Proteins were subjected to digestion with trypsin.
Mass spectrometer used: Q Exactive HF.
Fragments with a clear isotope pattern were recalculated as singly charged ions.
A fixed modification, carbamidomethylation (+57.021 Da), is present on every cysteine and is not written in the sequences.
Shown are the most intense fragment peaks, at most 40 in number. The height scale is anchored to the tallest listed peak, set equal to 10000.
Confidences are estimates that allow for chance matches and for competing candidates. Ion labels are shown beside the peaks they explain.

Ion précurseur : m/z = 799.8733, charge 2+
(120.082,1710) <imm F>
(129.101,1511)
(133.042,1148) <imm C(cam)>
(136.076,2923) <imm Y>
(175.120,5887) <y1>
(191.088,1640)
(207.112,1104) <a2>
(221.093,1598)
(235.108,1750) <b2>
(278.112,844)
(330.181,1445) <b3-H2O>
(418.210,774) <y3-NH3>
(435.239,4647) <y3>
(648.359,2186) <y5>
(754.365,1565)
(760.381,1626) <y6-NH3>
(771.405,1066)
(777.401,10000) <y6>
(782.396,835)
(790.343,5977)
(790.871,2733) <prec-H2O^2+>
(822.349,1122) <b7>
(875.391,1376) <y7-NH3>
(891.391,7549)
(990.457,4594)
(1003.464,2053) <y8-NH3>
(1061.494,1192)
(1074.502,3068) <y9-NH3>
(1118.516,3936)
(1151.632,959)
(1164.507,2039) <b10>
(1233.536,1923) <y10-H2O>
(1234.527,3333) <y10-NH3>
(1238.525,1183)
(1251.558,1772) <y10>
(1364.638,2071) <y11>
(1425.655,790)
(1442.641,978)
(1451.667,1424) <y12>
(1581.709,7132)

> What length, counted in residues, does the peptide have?
13 residues.

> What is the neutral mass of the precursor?
1597.732 Da. Working: subtract the proton mass 1.00728 from the m/z, then multiply by 2.

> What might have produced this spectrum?
FSLCAQDEGRPYR, 99%

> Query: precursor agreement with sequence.
Taking 799.8726 as the calculated m/z, the error equals +0.8 ppm.

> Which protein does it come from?
Pyridoxamine 5'-phosphate oxidase (SRIMR7_00440, A0ABY3YT82), residues 69 to 81.